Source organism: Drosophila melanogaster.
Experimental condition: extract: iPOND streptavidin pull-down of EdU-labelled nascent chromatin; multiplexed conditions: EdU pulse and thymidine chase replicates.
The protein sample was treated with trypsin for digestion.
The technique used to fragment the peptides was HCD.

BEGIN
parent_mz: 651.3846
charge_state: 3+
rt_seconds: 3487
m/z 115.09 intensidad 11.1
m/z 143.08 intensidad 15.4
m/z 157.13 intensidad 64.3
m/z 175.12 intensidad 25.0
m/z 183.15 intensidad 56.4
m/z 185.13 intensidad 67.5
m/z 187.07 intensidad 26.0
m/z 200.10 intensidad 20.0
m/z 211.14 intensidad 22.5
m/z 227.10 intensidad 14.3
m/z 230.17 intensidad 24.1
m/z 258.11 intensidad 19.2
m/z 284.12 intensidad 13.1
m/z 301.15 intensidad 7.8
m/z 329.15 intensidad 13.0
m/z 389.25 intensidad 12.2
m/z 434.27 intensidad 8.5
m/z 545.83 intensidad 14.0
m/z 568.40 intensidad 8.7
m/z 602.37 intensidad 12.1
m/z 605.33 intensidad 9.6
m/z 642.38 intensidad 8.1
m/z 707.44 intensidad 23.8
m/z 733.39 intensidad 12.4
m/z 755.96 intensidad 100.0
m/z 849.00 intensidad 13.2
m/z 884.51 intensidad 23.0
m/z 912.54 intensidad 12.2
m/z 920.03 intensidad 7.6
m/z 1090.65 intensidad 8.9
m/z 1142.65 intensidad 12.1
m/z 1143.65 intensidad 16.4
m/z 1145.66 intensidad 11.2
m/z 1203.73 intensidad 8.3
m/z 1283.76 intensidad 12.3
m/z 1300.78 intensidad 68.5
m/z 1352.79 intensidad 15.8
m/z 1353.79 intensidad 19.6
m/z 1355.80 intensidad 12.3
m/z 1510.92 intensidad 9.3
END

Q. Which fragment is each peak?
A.
y1 175.12
y3 389.25
y5 605.33
y6 733.39
y7 1090.65
y7^2+ 545.83
y8 1203.73
y8^2+ 602.37
y9 1300.78
y10^2+ 707.44
y11 1510.92
y11^2+ 755.96
y13^2+ 849.00
y14^2+ 884.51
y15^2+ 920.03
b2 185.13
y9-17 1283.76
y9-17^2+ 642.38
a2 157.13
internal AA-28 115.09
internal AA 143.08
internal PL-28 183.15
internal GE 187.07
internal AAG 200.10
internal PL 211.14
internal EP 227.10
internal AGE 258.11
internal GEP 284.12
internal AAGE 329.15
internal PLK(tmt) 568.40
internal PLK(tmt)QSE 912.54
whole tag 230.17

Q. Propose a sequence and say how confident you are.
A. IAAGEPLPLK(tmt)QSEITR - confident, 99%

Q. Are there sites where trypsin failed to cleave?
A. n = 1; after K10.